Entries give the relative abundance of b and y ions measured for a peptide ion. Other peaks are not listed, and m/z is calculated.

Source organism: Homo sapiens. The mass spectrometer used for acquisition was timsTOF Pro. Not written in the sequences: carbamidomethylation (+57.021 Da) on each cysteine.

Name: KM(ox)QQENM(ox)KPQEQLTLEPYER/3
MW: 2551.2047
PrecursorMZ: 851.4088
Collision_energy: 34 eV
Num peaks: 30
276.138 44 b2
404.196 36 b3
454.230 12 y7²⁺
525.739 37 b8²⁺
564.278 13 y4
638.295 43 b10²⁺
661.297 34 b5
693.320 26 y5
702.816 41 b11²⁺
751.878 38 y12²⁺
766.845 21 b12²⁺
775.340 12 b6
806.404 44 y6
815.925 6 y13²⁺
873.911 25 b14²⁺
907.452 100 y7
930.453 28 b15²⁺
946.465 44 y15²⁺
994.974 28 b16²⁺
1010.986 23 y16²⁺
1020.536 28 y8
1050.471 5 b8
1125.032 29 b18²⁺
1139.044 21 y18²⁺
1148.595 23 y9
1189.554 24 b19²⁺
1212.562 20 y19²⁺
1275.582 18 b10
1405.696 5 y11
1630.844 12 y13

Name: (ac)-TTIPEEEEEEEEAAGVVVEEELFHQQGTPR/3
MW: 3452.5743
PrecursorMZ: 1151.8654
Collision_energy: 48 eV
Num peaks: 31
245.113 33 b2
272.172 19 y2
358.197 100 b3
373.219 62 y3
430.241 19 y4
455.250 34 b4
558.299 66 y5
584.293 17 b5
686.358 33 y6
713.335 35 b6
735.852 91 y12²⁺
785.386 30 y13²⁺
823.417 32 y7
834.921 41 y14²⁺
842.378 20 b7
884.455 36 y15²⁺
912.966 54 y16²⁺
948.484 58 y17²⁺
970.485 23 y8
971.420 38 b8
984.003 17 y18²⁺
1048.524 18 y19²⁺
1100.463 25 b9
1113.045 38 y20²⁺
1177.567 35 y21²⁺
1229.506 39 b10
1242.088 7 y22²⁺
1306.609 54 y23²⁺
1371.130 40 y24²⁺
1435.652 48 y25²⁺
1548.699 17 y27²⁺

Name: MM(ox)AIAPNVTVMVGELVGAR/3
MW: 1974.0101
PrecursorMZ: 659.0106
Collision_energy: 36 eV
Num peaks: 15
279.083 79 b2
350.120 97 b3
402.246 60 y4
463.204 67 b4
515.330 62 y5
534.241 49 b5
566.313 64 y11²⁺
644.373 90 y6
701.394 63 y7
745.337 100 b7
800.462 50 y8
844.406 33 b8
931.503 68 y9
1030.571 54 y10
1131.619 46 y11

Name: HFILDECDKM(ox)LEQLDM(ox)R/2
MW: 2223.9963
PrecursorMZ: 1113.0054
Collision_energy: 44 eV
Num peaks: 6
285.135 85 b2
322.154 73 y2
398.219 63 b3
626.330 56 b5
678.324 100 y5
755.372 38 b6

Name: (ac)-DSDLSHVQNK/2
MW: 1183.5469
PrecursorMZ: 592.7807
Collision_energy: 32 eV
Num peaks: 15
245.077 43 b2
261.156 37 y2
360.104 38 b3
389.214 67 y3
473.188 6 b4
488.283 74 y4
560.220 21 b5
625.342 30 y5
697.279 6 b6
712.374 100 y6
796.347 30 b7
825.458 32 y7
924.406 37 b8
940.485 44 y8
1027.517 26 y9

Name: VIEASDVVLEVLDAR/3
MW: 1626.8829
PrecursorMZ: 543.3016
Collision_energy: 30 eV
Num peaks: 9
246.156 68 y2
474.267 35 y4
500.271 69 b5
573.336 100 y5
615.298 43 b6
702.378 9 y6
714.367 11 b7
815.462 50 y7
914.531 29 y8

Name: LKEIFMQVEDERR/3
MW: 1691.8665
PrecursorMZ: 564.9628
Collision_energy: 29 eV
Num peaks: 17
242.186 33 b2
288.148 29 y4²⁺
331.220 21 y2
371.229 30 b3
460.263 41 y3
466.233 23 y7²⁺
484.313 22 b4
531.753 27 y8²⁺
575.290 15 y4
605.288 43 y9²⁺
661.830 67 y10²⁺
704.332 26 y5
726.351 100 y11²⁺
790.398 28 y12²⁺
803.401 20 y6
931.459 4 y7
1062.500 14 y8

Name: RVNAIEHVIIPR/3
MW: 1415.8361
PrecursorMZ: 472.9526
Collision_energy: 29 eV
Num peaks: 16
256.177 32 b2
272.172 18 y2
367.737 55 y6²⁺
370.220 40 b3
385.256 16 y3
410.725 71 b7²⁺
441.257 68 b4
460.259 48 b8²⁺
498.340 48 y4
516.801 29 b9²⁺
554.341 70 b5
597.408 100 y5
683.383 98 b6
734.467 25 y6
820.442 19 b7
863.510 27 y7

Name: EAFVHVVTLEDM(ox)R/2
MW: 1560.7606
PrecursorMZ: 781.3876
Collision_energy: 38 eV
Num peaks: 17
322.154 74 y2
348.155 46 b3
437.181 33 y3
447.224 73 b4
566.224 35 y4
584.283 75 b5
679.308 51 y5
683.351 100 b6
780.356 65 y6
782.420 62 b7
879.424 63 y7
883.467 27 b8
978.492 28 y8
996.551 32 b9
1115.551 66 y9
1214.620 51 y10
1240.621 9 b11

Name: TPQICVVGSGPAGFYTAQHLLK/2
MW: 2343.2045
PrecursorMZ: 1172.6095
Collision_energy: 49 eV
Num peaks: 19
327.166 88 b3
373.281 100 y3
440.250 31 b4
510.340 70 y4
600.281 27 b5
638.398 14 y5
699.349 79 b6
709.436 67 y6
798.418 88 b7
810.483 26 y7
855.439 55 b8
942.471 40 b9
973.547 45 y8
999.493 24 b10
1177.636 32 y10
1371.673 60 b14
1402.748 55 y13
1489.780 80 y14
1546.801 27 y15

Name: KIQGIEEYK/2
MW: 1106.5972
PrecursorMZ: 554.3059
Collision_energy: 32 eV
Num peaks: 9
310.176 60 y2
370.245 32 b3
439.219 31 y3
568.261 77 y4
669.393 100 b6
738.367 38 y6
798.436 82 b7
866.425 62 y7
979.509 14 y8

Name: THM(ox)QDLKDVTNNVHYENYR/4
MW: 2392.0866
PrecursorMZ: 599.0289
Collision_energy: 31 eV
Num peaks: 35
239.114 29 b2
338.182 6 y2
372.669 13 y5²⁺
386.149 7 b3
441.199 19 y6²⁺
452.225 28 y3
490.733 11 y7²⁺
493.224 16 b8²⁺
514.208 5 b4
542.758 10 b9²⁺
547.754 11 y8²⁺
581.268 28 y4
593.282 24 b10²⁺
604.776 12 y9²⁺
629.235 36 b5
655.300 21 y10²⁺
704.834 21 y11²⁺
707.325 7 b12²⁺
742.319 5 b6
744.331 100 y5
756.859 1 b13²⁺
762.347 26 y12²⁺
825.389 7 b14²⁺
826.395 13 y13²⁺
870.414 3 b7
881.390 52 y6
940.450 7 y15²⁺
980.458 6 y7
985.441 4 b8
1004.480 5 y16²⁺
1028.463 7 b17²⁺
1094.501 10 y8
1208.544 5 y9
1309.592 5 y10
1408.660 3 y11

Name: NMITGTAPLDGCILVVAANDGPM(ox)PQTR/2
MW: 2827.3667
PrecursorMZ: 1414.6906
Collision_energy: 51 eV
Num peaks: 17
246.091 56 b2
359.175 75 b3
460.222 65 b4
501.278 68 y4
618.292 35 b6
689.329 100 b7
745.366 20 y6
802.388 10 y7
917.415 54 y8
1014.492 11 b10
1071.514 25 b11
1102.495 35 y10
1173.532 25 y11
1231.545 42 b12
1272.600 42 y12
1371.669 52 y13
1457.713 32 b14